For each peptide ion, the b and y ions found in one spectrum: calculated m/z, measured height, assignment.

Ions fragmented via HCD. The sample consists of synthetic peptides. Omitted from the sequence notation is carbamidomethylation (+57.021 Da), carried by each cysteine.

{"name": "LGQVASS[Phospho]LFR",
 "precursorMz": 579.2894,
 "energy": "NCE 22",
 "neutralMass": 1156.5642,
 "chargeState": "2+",
 "ms2": [[171.113,6.0,"b2"],[175.119,13.0,"y1"],[299.171,79.0,"b3"],[322.187,11.0,"y2"],[380.673,3.0,"y6^2+"],[398.240,33.0,"b4"],[430.207,3.0,"y7^2+"],[435.271,5.0,"y3"],[469.277,25.0,"b5"],[494.237,31.0,"y8^2+"],[522.747,17.0,"y9^2+"],[556.309,5.0,"b6"],[602.270,11.0,"y4"],[689.302,36.0,"y5"],[760.339,100.0,"y6"],[859.407,60.0,"y7"],[987.466,2.0,"y8"],[1044.487,16.0,"y9"]]}

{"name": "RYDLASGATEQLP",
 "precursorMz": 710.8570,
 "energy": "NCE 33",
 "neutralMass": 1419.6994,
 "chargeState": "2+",
 "ms2": [[116.071,90.0,"y1"],[229.155,28.0,"y2"],[320.172,4.0,"b2"],[417.709,13.0,"b8^2+"],[435.199,20.0,"b3"],[468.233,24.0,"b9^2+"],[532.754,8.0,"b10^2+"],[548.283,9.0,"b4"],[619.320,29.0,"b5"],[653.325,19.0,"b12^2+"],[706.352,16.0,"b6"],[763.373,24.0,"b7"],[834.410,60.0,"b8"],[935.458,38.0,"b9"],[1064.501,63.0,"b10"],[1192.559,100.0,"b11"],[1305.643,29.0,"b12"]]}

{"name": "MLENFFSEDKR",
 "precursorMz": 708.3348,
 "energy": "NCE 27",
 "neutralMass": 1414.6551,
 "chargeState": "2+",
 "ms2": [[175.119,15.4,"y1"],[245.132,76.9,"b2"],[303.214,92.3,"y2"],[374.174,30.8,"b3"],[418.241,15.4,"y3"],[488.217,15.4,"b4"],[521.751,30.8,"y8^2+"],[547.283,7.7,"y4"],[586.273,84.6,"y9^2+"],[634.315,61.5,"y5"],[635.286,30.8,"b5"],[642.815,53.9,"y10^2+"],[781.384,100.0,"y6"],[928.452,46.1,"y7"],[1042.495,61.5,"y8"],[1113.456,15.4,"b9"],[1171.538,76.9,"y9"]]}

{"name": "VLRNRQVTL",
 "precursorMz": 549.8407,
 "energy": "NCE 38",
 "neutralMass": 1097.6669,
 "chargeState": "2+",
 "ms2": [[132.102,27.0,"y1"],[213.160,25.4,"b2"],[233.150,88.9,"y2"],[320.206,100.0,"b5^2+"],[369.261,22.2,"b3"],[384.235,41.3,"b6^2+"],[433.770,23.8,"b7^2+"],[443.764,22.2,"y7^2+"],[483.304,11.1,"b4"],[484.293,34.9,"b8^2+"],[500.307,19.0,"y8^2+"],[616.378,14.3,"y5"],[639.405,28.6,"b5"],[730.421,46.0,"y6"],[886.522,4.8,"y7"]]}

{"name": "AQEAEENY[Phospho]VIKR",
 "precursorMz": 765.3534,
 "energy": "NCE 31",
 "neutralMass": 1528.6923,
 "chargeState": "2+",
 "ms2": [[175.119,32.0,"y1"],[200.103,100.0,"b2"],[303.214,19.0,"y2"],[329.146,55.0,"b3"],[400.183,20.0,"b4"],[416.298,21.0,"y3"],[501.244,8.0,"y7^2+"],[515.366,17.0,"y4"],[529.225,9.0,"b5"],[565.766,9.0,"y8^2+"],[601.284,42.0,"y9^2+"],[658.268,5.0,"b6"],[665.806,39.0,"y10^2+"],[729.835,5.0,"y11^2+"],[758.396,15.0,"y5"],[872.439,49.0,"y6"],[1001.482,39.0,"y7"],[1015.340,7.0,"b8"],[1114.409,5.0,"b9"],[1130.524,58.0,"y8"],[1201.561,75.0,"y9"],[1227.493,2.0,"b10"],[1330.604,50.0,"y10"]]}